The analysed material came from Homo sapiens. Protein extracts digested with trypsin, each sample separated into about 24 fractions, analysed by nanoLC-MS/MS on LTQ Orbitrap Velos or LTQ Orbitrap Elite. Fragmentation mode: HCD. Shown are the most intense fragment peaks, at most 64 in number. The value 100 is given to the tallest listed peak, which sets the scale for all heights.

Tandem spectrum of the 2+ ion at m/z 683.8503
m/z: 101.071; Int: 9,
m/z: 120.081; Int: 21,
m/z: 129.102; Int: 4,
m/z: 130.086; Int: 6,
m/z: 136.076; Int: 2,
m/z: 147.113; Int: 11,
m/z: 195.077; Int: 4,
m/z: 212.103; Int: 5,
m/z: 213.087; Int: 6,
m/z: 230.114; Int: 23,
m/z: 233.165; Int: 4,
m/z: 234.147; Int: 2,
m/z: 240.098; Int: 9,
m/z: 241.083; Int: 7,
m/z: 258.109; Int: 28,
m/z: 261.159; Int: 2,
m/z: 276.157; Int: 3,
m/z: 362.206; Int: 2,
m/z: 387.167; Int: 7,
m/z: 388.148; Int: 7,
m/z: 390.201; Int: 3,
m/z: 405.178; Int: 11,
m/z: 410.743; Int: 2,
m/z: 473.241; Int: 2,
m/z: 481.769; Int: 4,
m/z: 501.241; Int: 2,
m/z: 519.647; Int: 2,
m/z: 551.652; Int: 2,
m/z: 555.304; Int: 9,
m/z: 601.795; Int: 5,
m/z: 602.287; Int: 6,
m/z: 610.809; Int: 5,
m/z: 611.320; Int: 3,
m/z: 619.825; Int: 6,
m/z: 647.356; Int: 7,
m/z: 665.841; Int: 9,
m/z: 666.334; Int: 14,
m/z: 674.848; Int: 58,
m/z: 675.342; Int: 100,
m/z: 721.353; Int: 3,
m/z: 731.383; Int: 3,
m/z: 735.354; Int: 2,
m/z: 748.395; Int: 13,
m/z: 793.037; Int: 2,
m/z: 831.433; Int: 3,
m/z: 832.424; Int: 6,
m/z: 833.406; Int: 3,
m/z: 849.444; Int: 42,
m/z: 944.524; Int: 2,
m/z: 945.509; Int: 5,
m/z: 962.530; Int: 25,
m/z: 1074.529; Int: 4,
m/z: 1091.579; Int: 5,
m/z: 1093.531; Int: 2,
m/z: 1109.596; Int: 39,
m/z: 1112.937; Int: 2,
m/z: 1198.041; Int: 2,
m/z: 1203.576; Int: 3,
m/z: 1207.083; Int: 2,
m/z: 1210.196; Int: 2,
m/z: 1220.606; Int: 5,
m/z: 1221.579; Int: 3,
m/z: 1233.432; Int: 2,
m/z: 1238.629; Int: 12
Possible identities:
#1 QEFLTTRTNEK (0.99)
Mass error: -2.0 ppm; Matched intensity: 87%; Precursor neutral mass: 1365.686 Da; Order taken from the database: R7-T8
Matched peaks: 101.071 a_1; 120.081 Imm-F; 129.102 y_1-H2O; 130.086 y_1-NH3; 147.113 y_1; 230.114 a_2; 233.165 internal FL-CO; 240.098 b_2-H2O; 241.083 b_2-NH3; 258.109 b_2; 261.159 internal FL; 276.157 y_2; 362.206 internal FLT; 387.167 b_3-H2O; 388.148 b_3-NH3; 390.201 y_3; 405.178 b_3; 473.241 y_4-H2O; 481.769 y_8++; 501.241 b_4-NH3; 555.304 y_9++; 601.795 b_10-H2O++; 602.287 b_5-NH3; 610.809 b_10++; 611.320 y_10-NH3++; 619.825 y_10++; 647.356 y_5; 674.848 precursor-H2O++; 675.342 precursor-NH3++; 748.395 y_6; 831.433 y_7-H2O; 832.424 y_7-NH3; 849.444 y_7; 944.524 y_8-H2O; 945.509 y_8-NH3; 962.530 y_8; 1074.529 b_9-NH3; 1091.579 y_9-H2O; 1109.596 y_9; 1203.576 b_10-NH3; 1220.606 b_10; 1238.629 y_10